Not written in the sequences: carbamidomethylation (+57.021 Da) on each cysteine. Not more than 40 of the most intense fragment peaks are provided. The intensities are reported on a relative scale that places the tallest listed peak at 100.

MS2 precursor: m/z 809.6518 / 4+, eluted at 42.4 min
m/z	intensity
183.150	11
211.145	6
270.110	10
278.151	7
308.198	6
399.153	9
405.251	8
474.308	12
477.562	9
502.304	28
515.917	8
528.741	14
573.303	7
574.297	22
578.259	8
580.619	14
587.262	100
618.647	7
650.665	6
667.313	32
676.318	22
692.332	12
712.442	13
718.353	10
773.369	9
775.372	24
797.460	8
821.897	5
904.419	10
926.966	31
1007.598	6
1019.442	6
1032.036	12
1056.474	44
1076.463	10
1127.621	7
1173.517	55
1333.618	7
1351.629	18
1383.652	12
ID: RTSLDSGHSDPPTPPPPLPLPGDEGGSPASGSR 0.90
Modified residues: none
Elemental formula: C137H215N41O50
Calculated monoisotopic mass: 3234.5541 Da
Precursor mass error: +7.4 ppm
Protein's organism: Homo sapiens
Observed mass: 3234.578 Da
Ion assignments: {"587.262": "y13^2", "1173.517": "y13", "1056.474": "b10", "667.313": "b13-18^2", "926.966": "b18^2", "502.304": "internal PPPPL", "775.372": "y9", "574.297": "y6", "676.318": "b13^2", "1351.629": "b13", "580.619": "b17^3", "528.741": "b10^2", "1383.652": "y15", "1032.036": "b20^2", "692.332": "y15^2", "183.150": "internal PL-28", "1076.463": "y12", "270.110": "internal PGD", "904.419": "y10", "718.353": "y8", "773.369": "b15^2", "399.153": "internal PGDE", "515.917": "b15^3", "578.259": "y13-18^2", "405.251": "internal PPPL", "573.303": "b5", "1333.618": "b13-18", "278.151": "b5-18^2", "1019.442": "y11", "650.665": "b19^3", "308.198": "internal PPL", "211.145": "internal PL", "821.897": "b16^2"}

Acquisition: This sample is of Homo sapiens origin. The peptides come from proteins digested with trypsin. How were the ions fragmented? By HCD.